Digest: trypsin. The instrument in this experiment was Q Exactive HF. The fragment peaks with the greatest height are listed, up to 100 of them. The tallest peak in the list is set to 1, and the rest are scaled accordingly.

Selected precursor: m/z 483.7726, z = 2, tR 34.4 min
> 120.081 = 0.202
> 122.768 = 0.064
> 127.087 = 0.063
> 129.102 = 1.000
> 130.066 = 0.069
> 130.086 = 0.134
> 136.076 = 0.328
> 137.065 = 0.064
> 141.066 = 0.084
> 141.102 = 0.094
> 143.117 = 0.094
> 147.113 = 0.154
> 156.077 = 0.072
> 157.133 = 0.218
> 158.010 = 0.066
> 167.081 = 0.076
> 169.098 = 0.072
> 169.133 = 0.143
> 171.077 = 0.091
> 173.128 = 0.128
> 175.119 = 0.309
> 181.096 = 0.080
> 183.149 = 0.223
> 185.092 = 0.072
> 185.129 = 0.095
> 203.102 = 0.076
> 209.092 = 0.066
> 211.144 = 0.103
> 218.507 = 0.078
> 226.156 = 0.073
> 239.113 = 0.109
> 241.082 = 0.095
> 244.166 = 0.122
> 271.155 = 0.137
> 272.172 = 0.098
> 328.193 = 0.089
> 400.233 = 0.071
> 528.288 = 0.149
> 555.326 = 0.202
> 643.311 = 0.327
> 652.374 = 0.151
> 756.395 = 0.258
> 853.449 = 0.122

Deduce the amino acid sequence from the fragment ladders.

The precursor, m/z 483.7726 with charge state 2+, has neutral mass 965.531 Da.

From a start of water plus a proton (19.018), the y ions read from the C-terminal end:
y1 175.119: +156.101 = R
y2 272.172: +97.053 = P
y(n) 400.233: +128.061 = a mass that would fit Q, or A + G
y(n) 528.288: +128.055 = Q
y(n) 643.311: +115.023 = D
y(n) 756.395: +113.084 = L/I
y(n) 853.449: +97.054 = P
Gap between the last y ion and the whole peptide (MH+): 113.09 = L/I

Sequence with mass gaps: LPLDQ[128.061]PR. L stands for leucine or isoleucine, which have the same mass.

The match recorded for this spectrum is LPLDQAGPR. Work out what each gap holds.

- AG: calculated 128.059, observed 128.061
The whole peptide comes to 965.529 Da, against 965.531 measured.

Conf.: 99%
Matched peaks:
y(1)+ 175.119
a(2)+ 183.149
b(2)+ 211.144
y(2)+ 272.172
y(4)+ 400.233
y(5)+ 528.288
y(6)+ 643.311
y(7)+ 756.395
y(8)+ 853.449